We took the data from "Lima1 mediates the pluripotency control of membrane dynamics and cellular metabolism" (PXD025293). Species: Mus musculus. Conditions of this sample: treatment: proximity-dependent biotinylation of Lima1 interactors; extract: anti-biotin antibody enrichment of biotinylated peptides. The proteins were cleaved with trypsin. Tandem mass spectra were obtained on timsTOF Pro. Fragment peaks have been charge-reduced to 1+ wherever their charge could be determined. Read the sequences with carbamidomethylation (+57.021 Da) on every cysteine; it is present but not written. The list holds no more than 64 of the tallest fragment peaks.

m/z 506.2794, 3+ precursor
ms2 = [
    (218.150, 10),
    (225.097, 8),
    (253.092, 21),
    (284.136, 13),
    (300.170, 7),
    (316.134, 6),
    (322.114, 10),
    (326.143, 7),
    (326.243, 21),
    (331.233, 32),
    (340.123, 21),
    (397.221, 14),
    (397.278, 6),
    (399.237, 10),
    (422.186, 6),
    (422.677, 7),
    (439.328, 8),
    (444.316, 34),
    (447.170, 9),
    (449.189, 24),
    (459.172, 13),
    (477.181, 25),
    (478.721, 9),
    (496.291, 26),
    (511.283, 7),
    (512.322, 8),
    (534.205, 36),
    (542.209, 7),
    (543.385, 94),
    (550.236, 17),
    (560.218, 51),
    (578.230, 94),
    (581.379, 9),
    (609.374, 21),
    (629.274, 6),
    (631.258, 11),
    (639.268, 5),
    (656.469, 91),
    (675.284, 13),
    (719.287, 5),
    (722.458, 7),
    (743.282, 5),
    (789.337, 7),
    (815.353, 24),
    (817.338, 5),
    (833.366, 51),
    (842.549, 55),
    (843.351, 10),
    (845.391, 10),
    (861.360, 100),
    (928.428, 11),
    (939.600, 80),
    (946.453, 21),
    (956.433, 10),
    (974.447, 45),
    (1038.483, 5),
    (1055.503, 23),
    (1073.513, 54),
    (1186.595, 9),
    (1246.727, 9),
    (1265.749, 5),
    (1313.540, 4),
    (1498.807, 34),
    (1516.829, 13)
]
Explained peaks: y2 at 218.150 | y3 at 331.233 | y4 at 444.316 | y5 at 543.385 | y6 at 656.469 | y7 at 842.549 | y8 at 939.600 | b2 at 253.092 | b3 at 340.123 | b4 at 477.181 | b5 at 578.230 | b6 at 675.284 | b7 at 861.360 | b8 at 974.447 | b9 at 1073.513 | b10 at 1186.595 | y11-H2O at 1246.727 | b3-H2O at 322.114 | b4-H2O at 459.172 | b5-H2O at 560.218 | b7-H2O at 843.351 | b8-H2O at 956.433 | b8-H2O^2+ at 478.721 | b9-H2O at 1055.503 | a2 at 225.097 | a4 at 449.189 | a5 at 550.236 | a7 at 833.366 | a8 at 946.453 | precursor at 1516.829 | internal PW at 284.136 | internal WI at 300.170 | internal SHT at 326.143 | internal IVI at 326.243 | internal PWI at 397.221 | internal VIIA at 397.278 | internal WIV at 399.237 | internal IVII at 439.328 | internal PWIV at 496.291 | internal WIVI at 512.322 | internal PWIVI at 609.374 | internal PWIVII at 722.458
Sequences that fit:
#1 DHSHTPWIVIIAK	99%
Cleavages seen: 10 of 12; From protein: NEDD8-activating enzyme E1 regulatory subunit (Nae1, Q8VBW6); Position in protein: 208-220